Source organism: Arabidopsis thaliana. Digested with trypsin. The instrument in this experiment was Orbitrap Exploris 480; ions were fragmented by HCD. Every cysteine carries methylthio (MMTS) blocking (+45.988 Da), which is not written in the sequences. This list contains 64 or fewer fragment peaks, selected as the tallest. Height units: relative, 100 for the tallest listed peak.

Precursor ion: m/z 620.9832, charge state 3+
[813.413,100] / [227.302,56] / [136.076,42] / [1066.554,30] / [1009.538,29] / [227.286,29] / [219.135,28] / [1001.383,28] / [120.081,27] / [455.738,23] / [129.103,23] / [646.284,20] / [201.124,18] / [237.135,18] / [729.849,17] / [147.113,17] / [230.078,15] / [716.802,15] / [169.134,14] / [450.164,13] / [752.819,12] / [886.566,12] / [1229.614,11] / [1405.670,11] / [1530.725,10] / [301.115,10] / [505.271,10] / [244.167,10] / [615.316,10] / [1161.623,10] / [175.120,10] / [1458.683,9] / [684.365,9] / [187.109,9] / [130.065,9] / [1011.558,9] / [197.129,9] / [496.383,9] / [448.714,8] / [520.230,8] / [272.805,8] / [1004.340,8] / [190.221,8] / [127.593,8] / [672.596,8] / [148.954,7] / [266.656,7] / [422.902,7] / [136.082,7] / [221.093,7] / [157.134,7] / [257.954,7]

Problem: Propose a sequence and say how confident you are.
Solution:
#1 ILREDGEPVGYNDALIS | secure, 99%

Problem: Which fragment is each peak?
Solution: 219.135 -> y2 | 684.365 -> b6 | 813.413 -> b7 | 455.738 -> b8(2+) | 1009.538 -> b9 | 505.271 -> b9(2+) | 1066.554 -> b10 | 1229.614 -> b11 | 615.316 -> b11(2+) | 1458.683 -> b13 | 729.849 -> b13(2+) | 201.124 -> y2-H2O | 301.115 -> internal-NDA | 450.164 -> internal-GYND | 646.284 -> internal-PVGYND | 136.076 -> Y immonium

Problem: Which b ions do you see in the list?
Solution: b6, b7, b8, b9, b10, b11 and b13.

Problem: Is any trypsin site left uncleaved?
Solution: Cleavage did not occur after R3; the total is 1.

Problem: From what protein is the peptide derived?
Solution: Putative acetyl-CoA carboxylase biotin-containing subunit (BLP2, Q8GRT9), residues 235 to 251 (shared; other genes: 1).